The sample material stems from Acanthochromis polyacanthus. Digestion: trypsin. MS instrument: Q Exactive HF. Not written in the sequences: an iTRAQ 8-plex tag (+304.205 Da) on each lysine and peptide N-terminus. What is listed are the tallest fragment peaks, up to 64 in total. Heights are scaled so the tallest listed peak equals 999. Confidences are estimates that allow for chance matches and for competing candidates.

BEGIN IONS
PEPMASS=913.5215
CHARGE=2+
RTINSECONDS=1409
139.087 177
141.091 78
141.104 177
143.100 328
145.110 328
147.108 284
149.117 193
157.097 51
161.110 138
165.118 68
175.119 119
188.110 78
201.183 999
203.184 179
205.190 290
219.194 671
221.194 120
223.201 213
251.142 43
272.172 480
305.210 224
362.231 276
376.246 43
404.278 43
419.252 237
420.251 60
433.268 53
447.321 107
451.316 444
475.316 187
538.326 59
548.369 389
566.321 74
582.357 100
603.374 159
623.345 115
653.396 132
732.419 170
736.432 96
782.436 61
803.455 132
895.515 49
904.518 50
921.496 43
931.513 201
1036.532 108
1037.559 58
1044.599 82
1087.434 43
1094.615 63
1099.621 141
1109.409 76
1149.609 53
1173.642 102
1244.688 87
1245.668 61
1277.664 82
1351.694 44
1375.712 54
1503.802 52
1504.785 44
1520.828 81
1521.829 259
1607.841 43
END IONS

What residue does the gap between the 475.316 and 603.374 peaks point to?
Taking the difference yields 128.058, in agreement with glutamine (Q), residue mass 128.059.

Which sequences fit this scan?
GLQEAQLEAMK (0.99)

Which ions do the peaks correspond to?
y1 at 451.316 | y2 at 582.357 | y3 at 653.396 | y4 at 782.436 | y5 at 895.515 | y7 at 1094.615 | b1 at 362.231 | b2 at 475.316 | b3 at 603.374 | b4 at 732.419 | b5 at 803.455 | b6 at 931.513 | b7 at 1044.599 | b8 at 1173.642 | b9 at 1244.688 | b10 at 1375.712 | a2 at 447.321 | p-H2O++ at 904.518 | intact tag at 305.210

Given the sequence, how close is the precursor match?
The deviation from the calculated m/z of 913.5187 is +3.0 ppm.